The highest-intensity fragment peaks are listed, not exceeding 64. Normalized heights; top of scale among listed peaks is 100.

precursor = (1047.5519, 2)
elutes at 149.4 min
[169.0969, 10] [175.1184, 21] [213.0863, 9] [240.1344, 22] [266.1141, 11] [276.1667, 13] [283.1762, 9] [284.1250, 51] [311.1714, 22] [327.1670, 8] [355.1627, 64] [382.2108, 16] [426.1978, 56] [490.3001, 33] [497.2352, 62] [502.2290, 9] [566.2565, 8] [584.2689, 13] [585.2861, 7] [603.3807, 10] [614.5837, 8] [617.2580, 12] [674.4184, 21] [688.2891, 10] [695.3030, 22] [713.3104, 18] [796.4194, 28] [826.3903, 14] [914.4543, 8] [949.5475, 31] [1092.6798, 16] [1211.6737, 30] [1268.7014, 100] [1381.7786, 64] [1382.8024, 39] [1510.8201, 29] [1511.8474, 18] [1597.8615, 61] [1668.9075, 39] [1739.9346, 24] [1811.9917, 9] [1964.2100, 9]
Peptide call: DPAAAASELGYVFQAITLTR 99%
Theoretical neutral mass: 2093.0793 Da
Precursor error: +4.7 ppm
Intensity explained: 83%
Bonds covered: 15 of 19
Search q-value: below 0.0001
Protein: Uroporphyrinogen decarboxylase (Urod, P70697)
Position in protein: 123-142
Species: Mus musculus
Observed mass: 2093.089 Da
Fragment annotation:
- PA internal, 169.10
- y1+, 175.12
- b2+, 213.09
- PAA internal, 240.13
- b3-H2O+, 266.11
- y2+, 276.17
- b3+, 284.13
- PAAA internal, 311.17
- a4+, 327.17
- b4+, 355.16
- PAAAA internal, 382.21
- b5+, 426.20
- y4+, 490.30
- b6+, 497.24
- b7-H2O+, 566.26
- b7+, 584.27
- y5+, 603.38
- y6+, 674.42
- b8-H2O+, 695.30
- b8+, 713.31
- b9+, 826.39
- y8+, 949.55
- y10+, 1211.67
- y11+, 1268.70
- y12+, 1381.78
- y13+, 1510.82
- y14+, 1597.86
- y15+, 1668.91
- y16+, 1739.93

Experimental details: Organism(s): Mus musculus. Proteins were subjected to digestion with trypsin. Instrument: Q Exactive Plus (fragmentation by HCD).